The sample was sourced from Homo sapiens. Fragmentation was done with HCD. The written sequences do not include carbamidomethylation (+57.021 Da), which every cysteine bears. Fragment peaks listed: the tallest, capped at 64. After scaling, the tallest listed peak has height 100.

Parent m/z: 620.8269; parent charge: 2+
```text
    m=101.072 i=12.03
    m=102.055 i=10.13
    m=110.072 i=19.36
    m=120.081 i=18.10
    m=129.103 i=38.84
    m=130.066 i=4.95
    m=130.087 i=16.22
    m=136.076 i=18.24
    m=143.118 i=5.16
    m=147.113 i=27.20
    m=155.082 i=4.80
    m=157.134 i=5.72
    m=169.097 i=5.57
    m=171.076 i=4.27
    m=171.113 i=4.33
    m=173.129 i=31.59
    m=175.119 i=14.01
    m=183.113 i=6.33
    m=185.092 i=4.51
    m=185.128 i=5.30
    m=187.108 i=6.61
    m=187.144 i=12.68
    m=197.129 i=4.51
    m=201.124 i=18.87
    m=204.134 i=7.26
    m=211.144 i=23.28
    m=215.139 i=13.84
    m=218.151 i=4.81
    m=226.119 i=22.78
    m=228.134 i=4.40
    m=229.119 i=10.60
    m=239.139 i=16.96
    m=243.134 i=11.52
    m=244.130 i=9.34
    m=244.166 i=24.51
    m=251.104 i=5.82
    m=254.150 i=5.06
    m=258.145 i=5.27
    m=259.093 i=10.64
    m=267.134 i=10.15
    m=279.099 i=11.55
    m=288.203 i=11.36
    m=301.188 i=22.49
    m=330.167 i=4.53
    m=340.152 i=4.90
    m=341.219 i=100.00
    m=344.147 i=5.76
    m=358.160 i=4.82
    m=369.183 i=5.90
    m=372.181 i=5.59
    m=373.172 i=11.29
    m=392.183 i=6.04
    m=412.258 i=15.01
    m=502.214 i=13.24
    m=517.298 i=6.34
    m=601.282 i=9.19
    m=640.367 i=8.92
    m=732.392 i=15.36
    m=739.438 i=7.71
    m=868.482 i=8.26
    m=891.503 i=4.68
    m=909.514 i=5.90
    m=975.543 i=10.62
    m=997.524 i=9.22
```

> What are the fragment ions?
147.113 y1 | 244.166 y2 | 341.219 y3 | 412.258 y4 | 640.367 y6 | 739.438 y7 | 868.482 y8 | 997.524 y9 | 244.130 b2 | 373.172 b3 | 502.214 b4 | 601.282 b5 | 129.103 y1-H2O | 130.087 y1-NH3 | 226.119 b2-H2O | 340.152 internal-EEV-H2O | 358.160 internal-EEV | 102.055 imm(E)

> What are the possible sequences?
[+43.0058]-SIEEVEVAPPK, confident

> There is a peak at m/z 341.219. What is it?
The peak at m/z 341.219 belongs to y3, i.e. the last 3 residues (PPK), charge 1+.